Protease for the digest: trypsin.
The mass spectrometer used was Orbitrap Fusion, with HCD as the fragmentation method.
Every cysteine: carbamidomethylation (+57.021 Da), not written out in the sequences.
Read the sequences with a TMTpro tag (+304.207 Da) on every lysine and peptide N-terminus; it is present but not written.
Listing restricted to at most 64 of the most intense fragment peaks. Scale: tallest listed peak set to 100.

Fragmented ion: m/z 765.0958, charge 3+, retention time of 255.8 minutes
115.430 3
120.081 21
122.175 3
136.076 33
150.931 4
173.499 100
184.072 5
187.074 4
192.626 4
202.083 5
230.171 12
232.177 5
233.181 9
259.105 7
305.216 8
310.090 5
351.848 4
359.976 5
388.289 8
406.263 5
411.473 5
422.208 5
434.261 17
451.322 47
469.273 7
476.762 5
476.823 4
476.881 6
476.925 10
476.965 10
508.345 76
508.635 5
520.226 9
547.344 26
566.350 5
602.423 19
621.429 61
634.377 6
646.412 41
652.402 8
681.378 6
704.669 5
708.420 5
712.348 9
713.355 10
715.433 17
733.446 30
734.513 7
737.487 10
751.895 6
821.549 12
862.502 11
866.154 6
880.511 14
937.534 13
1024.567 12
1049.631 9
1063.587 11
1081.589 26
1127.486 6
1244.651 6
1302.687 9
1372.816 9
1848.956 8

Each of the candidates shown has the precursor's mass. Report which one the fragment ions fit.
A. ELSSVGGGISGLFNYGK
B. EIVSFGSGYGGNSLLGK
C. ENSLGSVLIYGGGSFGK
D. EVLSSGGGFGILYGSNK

Answer: B
Matched ions (b and y): 5 for A, 15 for B, 3 for C and 5 for D.

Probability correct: 0.99
Peak labels:
451.322	y1
508.345	y2
621.429	y3
734.513	y4
821.549	y5
1049.631	y8
434.261	b1
547.344	b2
646.412	b3
733.446	b4
880.511	b5
937.534	b6
1024.567	b7
1081.589	b8
1244.651	b9
715.433	b4-H2O
862.502	b5-H2O
1063.587	b8-H2O
406.263	a1
184.072	int NS-H2O
202.083	int NS
259.105	int GNS
120.081	F immonium
136.076	Y immonium
305.216	tag ion